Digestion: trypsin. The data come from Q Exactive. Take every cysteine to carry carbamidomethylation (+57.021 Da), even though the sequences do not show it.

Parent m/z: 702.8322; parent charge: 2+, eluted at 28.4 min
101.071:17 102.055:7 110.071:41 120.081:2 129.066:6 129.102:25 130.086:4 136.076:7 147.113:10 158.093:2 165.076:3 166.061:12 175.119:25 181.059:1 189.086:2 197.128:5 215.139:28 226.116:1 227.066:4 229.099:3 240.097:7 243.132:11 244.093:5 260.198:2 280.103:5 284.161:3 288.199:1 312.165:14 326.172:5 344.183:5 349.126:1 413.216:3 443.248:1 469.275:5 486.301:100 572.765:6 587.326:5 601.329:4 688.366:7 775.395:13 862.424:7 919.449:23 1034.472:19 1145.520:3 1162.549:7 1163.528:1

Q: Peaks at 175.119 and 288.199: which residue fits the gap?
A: It works out to 113.080, which fits leucine or isoleucine (L/I) (residue mass 113.084).

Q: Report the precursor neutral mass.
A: 1403.650 Da, calculated as (m/z − 1.00728) × 2.

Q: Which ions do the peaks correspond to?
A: 175.12: y1 +R, 288.20: y2 +L, 486.30: y4 +PT, 601.33: y5 +D, 688.37: y6 +S, 775.40: y7 +S, 862.42: y8 +S, 919.45: y9 +G, 1034.47: y10 +D, 1162.55: y11 +Q, 243.13: b2 +LE, 158.09: y1-NH3, 469.28: y4-NH3, 1145.52: y11-NH3, 572.77: y11-H2O²⁺, 215.14: a2, 244.09: int. QD, 101.07: imm(Q), 102.06: imm(E)

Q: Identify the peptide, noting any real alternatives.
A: LEQDGSSSDPTLR
Estimated probability: 99%
Close rivals: nothing close

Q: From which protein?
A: Ubiquitin-like domain-containing protein (Q9FH07), residues 352 to 364; it is shared, with other genes numbering 4.